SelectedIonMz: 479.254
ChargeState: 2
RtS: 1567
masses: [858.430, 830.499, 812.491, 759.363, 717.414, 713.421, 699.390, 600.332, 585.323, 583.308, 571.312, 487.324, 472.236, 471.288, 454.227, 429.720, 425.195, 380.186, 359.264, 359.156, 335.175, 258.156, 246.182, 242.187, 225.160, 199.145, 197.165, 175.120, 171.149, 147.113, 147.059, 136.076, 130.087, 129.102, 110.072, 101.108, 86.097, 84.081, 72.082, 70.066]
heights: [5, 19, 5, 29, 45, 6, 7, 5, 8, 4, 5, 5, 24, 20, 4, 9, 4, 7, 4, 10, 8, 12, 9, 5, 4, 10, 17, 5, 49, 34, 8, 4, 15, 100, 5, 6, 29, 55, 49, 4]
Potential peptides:
1. VVC(+71.04)IHGMK	90%
Modified residues: propionamide on C3 | Molecular formula: C41H72N12O10S2 | Calculated monoisotopic mass: 956.4936 Da | Matched intensity: 68% | Cleavages seen: 6 of 7 | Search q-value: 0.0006 | Protein's organism: Ectocarpus siliculosus | Residues the ladder does not order: G6-M7
Ions assigned:
129.102 y1-H2O
84.081 imm K-NH3
72.082 imm V
171.149 a2
147.113 y1
759.363 y6
86.097 imm L/I
472.236 y4
130.087 y1-NH3
199.145 b2
429.720 y7 2+
585.323 y5
335.175 y3
380.186 y6 2+
101.108 imm K
858.430 y7
110.072 imm H
425.195 internal C(+71.04)IH

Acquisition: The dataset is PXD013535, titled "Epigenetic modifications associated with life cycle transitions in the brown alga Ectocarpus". The sample was obtained from Ectocarpus siliculosus. Recorded for this sample: strain: Ec32; material: histones from isolated nuclei; extract: acid-extracted histones, SDS-PAGE gel band, protease digest. Digestion protease: trypsin. Data were collected with HCD fragmentation on Q Exactive HF-X.